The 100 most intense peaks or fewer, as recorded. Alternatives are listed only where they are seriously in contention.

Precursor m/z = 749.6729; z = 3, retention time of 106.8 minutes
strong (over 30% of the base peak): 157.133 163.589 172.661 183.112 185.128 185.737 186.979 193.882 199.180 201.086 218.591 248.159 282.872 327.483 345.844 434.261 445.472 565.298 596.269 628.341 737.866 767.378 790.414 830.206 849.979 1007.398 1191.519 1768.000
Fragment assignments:
157.133: a2
185.128: b2
248.159: y2
434.261: y4
565.298: y5
596.269: b10 2+
767.378: y7
1191.519: b10
Putative peptide: LAEQAERYDDM(+15.99)AAAMMSVTK (prob. 85%)
Modifications: oxidation on M11; Molecular formula: C92H151N25O34S3; Calculated monoisotopic mass: 2246.0017 Da; Error: -2.2 ppm; Share of listed intensity explained: 36%; Cleavages seen: 6 of 19; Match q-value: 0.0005; Organism: Sparus aurata; Order taken from the database: L1-A2, E3-D10, M11-A13, A14-M15, S17-V18, T19-K20

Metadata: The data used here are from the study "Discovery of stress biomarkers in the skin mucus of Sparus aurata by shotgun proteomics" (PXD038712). Sampled organism(s): Sparus aurata. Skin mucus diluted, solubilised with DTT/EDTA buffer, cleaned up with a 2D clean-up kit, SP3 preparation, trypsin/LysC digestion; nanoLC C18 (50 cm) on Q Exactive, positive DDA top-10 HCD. Digestion protease: trypsin. Instrument used: Q Exactive.